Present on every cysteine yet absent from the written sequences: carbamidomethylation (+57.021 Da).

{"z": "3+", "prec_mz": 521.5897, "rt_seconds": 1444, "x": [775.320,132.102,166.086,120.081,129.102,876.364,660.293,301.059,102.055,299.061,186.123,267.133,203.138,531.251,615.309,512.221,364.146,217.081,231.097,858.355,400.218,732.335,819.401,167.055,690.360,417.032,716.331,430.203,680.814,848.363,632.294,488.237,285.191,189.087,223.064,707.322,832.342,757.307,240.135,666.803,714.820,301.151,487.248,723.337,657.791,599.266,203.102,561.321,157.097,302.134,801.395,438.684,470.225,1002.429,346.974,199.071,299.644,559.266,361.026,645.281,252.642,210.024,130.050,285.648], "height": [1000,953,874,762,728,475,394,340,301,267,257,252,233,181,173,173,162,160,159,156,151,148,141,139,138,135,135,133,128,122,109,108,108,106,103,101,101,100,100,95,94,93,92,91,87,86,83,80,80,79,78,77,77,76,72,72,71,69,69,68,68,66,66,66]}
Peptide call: VGKDSQEEEKTEAL
Est. probability: 99%
Other contenders: none in contention
PTMs: none
Chemical formula: C64H107N17O28
Monoisotopic mass: 1561.7471 Da
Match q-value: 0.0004
Measured neutral mass: 1561.747 Da
Order not fixed by the main ion series: K10-E12
Marked peaks:
132.102 y1+ +L
203.138 y2+ +A
561.321 y5+ +KTE
690.360 y6+ +E
819.401 y7+ +E
732.335 y13++
157.097 b2+ +VG
285.191 b3+ +K
400.218 b4+ +D
487.248 b5+ +S
615.309 b6+ +Q
1002.429 b9+ +EEE
680.814 b12++ +KTE
716.331 b13++ +A
801.395 y7-H2O+
723.337 y13-H2O++
470.225 b5-NH3+
299.644 b6-NH3++
707.322 b13-H2O++
129.102 a2+
301.151 int GKD
302.134 int TEA
488.237 int EEKT
102.055 Imm-E

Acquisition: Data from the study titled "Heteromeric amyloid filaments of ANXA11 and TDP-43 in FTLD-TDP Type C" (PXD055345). Organism(s): Homo sapiens. Experimental condition: material: prefrontal cortex, sarkosyl-insoluble filament extract; clinical group: FTLD-TDP type C; extract: sarkosyl-insoluble, chymotrypsin digest; fraction: 5. Enzymatic digestion was performed using chymotrypsin. Fragment spectra were generated by HCD and measured on Q Exactive Plus.